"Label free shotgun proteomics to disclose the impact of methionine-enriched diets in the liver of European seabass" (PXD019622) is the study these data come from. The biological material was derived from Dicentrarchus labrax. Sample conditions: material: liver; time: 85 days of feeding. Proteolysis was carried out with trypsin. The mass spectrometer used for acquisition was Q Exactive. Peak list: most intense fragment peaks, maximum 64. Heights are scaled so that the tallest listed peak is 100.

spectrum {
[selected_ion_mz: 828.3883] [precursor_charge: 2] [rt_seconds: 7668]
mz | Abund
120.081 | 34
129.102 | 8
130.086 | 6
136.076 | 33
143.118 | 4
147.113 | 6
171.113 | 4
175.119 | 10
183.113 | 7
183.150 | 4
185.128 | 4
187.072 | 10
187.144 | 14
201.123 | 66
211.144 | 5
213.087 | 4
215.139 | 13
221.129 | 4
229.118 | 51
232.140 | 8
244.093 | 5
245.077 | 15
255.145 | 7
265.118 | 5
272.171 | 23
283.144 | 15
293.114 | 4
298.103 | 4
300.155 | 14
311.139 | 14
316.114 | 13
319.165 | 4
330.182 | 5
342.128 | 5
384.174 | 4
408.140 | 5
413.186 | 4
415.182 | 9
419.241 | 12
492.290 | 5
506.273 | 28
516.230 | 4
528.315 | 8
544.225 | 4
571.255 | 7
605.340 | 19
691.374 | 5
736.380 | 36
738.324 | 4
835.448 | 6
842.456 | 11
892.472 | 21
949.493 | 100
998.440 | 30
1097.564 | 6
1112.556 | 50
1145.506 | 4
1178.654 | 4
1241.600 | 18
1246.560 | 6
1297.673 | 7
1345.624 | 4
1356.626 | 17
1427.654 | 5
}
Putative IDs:
1) DLADEYGGVMVSFPR | very strong
Mods: none; Formula: C73H110N18O24S; Explained intensity: 73%; Protein: Vigilin (hdlbpa, A0A8C4IMB9); Location: 823-837
Matched peaks:
949.493	y9
201.123	a2
229.118	b2
1112.556	y10
736.380	y6
120.081	immonium F
136.076	immonium Y
506.273	y4
272.171	y2
892.472	y8
605.340	y5
1241.600	y11
1356.626	y12
245.077	internal-DE
300.155	b3
316.114	internal-ADE
419.241	y3
187.072	internal-AD
175.119	y1
415.182	b4
255.145	y2-NH3
835.448	y7
1427.654	y13
408.140	internal-DEY
330.182	internal-VMV
265.118	internal-EY-CO
298.103	internal-ADE-H2O
544.225	b5
293.114	internal-EY
516.230	a5
185.128	internal-LA